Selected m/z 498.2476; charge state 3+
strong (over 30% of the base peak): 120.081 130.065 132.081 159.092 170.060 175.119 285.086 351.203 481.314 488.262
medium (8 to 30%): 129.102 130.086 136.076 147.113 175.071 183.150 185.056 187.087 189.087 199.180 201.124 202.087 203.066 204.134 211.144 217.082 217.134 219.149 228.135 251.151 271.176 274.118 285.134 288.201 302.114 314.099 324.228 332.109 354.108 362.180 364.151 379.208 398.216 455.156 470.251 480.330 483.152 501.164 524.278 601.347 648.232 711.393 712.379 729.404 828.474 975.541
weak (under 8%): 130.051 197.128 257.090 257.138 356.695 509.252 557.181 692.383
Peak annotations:
y1 +K	147.113
y2 +G	204.134
y3 +F	351.203
y4 +H	488.262
y5 +L	601.347
y6 +Q	729.404
y7 +V	828.474
y8 +F	975.541
b2 +WD	302.114
y1-H2O	129.102
y1-NH3	130.086
y4-H2O	470.251
y6-NH3	712.379
y6-NH3^2	356.695
a2	274.118
int. DSE-H2O	314.099
int. DSE	332.109
int. SEF	364.151
int. QLH	379.208
int. LHF	398.216
immonium F	120.081
immonium W	159.092
Rank 1: WDSEFVQLHFGK
How sure: 0.99
Modified residues: none | Chemical formula: C71H97N17O19 | Theoretical neutral mass: 1491.7147 Da | Share of listed intensity explained: 43% | Bond coverage: 9 of 11 | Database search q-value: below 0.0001 | Termini: one end was not made by the enzyme

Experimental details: Derived from Mus musculus. The study examines how loss of complex I subunit NDUFS4, in a mouse model of Leigh syndrome, affects complex I structure, assembly and function. This dataset gives label-free relative quantification of proteins in kidney mitochondrial membranes from wild-type and ndufs4 knockout littermates, with repeated injections of one sample per genotype. Sample conditions: material: kidney mitochondrial membranes; genotype: wild type; health: healthy; time: age 4-5 weeks. The peptides come from proteins digested with trypsin. The instrument in this experiment was Q Exactive HF; ions were fragmented by HCD.